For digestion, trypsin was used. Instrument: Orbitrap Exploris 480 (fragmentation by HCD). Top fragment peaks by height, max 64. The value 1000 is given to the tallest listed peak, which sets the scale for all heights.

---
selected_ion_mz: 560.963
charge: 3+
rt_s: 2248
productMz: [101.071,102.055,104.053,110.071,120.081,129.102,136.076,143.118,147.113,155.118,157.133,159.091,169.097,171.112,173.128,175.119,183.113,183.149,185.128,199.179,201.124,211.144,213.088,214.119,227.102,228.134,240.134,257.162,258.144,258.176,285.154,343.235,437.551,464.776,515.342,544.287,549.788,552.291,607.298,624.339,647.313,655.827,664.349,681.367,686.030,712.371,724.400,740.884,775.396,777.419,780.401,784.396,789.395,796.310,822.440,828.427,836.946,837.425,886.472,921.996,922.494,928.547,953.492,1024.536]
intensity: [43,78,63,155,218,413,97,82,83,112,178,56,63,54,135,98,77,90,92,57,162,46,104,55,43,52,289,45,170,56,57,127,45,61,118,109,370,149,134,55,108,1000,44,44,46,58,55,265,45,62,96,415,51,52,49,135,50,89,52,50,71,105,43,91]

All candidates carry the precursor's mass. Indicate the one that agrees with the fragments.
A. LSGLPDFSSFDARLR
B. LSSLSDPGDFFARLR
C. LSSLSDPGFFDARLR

Answer A: LSGLPDFSSFDARLR. Matches (b and y ions) = 11 for A, 6 for B and 6 for C.

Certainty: 99%
Peak identities: 120.081 (imm(F)); 143.118 (internal-GL-CO); 171.112 (internal-GL); 173.128 (a2); 175.119 (y1); 183.113 (b2-H2O); 183.149 (internal-LP-CO); 201.124 (b2); 211.144 (internal-LP); 213.088 (internal-PD); 240.134 (b3-H2O); 258.144 (b3); 258.176 (y4²⁺); 515.342 (y4); 549.788 (y9²⁺); 607.298 (y10²⁺); 647.313 (y11-NH3²⁺); 655.827 (y11²⁺); 712.371 (y12²⁺); 740.884 (y13²⁺); 775.396 (y14-H2O²⁺); 784.396 (y14²⁺)